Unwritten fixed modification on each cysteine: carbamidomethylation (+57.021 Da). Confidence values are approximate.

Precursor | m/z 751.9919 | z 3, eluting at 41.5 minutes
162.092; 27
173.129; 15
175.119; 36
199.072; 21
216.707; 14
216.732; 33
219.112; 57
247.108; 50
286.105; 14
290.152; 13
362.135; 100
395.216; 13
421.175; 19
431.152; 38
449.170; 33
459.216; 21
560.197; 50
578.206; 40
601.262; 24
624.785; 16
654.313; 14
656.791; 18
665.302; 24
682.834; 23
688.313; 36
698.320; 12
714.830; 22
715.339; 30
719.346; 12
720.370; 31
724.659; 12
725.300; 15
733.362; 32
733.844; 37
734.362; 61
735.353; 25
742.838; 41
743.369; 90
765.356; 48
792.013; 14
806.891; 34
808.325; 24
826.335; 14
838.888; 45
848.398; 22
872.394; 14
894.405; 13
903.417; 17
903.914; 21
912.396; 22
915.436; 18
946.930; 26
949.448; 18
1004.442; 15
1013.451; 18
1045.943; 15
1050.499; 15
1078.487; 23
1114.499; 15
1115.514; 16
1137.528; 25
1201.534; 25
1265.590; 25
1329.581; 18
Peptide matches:
1) [+26.0157]-YGDSEFTVQSTTGHCVHM[+15.9949]R, probability 0.65
2) [+26.0157]-YGDSEFTVQSTTGHCVH[+15.9949]MR, probability 0.20
Protein's organism: Mus musculus | Precursor neutral mass: 2252.954 Da
Annotated peaks (best match): 362.135 is b3+, 219.112 is a2+, 247.108 is b2+, 560.197 is b5-H2O+, 765.356 is y13++, 838.888 is y14++, 578.206 is b5+, 431.152 is b4-H2O+, 175.119 is y1+, 806.891 is y14-CH4SO++, 449.170 is b4+, 162.092 is a1+, 946.930 is y16++, 1201.534 is y10+, 1137.528 is y10-CH4SO+, 1265.590 is y11-CH4SO+, 808.325 is b7-H2O+, 601.262 is y10++, 665.302 is y11++, 682.834 is y12-CH4SO++, 714.830 is y12++, 912.396 is y7+, 848.398 is y7-CH4SO+, 903.914 is y15++ isotope, 459.216 is y3+, 421.175 is a4+, 1329.581 is y11+, 1013.451 is y8+, 949.448 is y8-CH4SO+, 656.791 is y11-NH3++, 903.417 is y15++, 1114.499 is y9+, 1004.442 is y17++, 1050.499 is y9-CH4SO+, 826.335 is b7+, 894.405 is y15-H2O++, 395.216 is y3-CH4SO+

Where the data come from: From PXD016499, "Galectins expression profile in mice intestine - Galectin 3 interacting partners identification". The biological source of the sample is Mus musculus. Sample details: strain: C57BL/6; material: jejunum enterocytes. The peptides come from proteins digested with trypsin. Peptides were fragmented with HCD.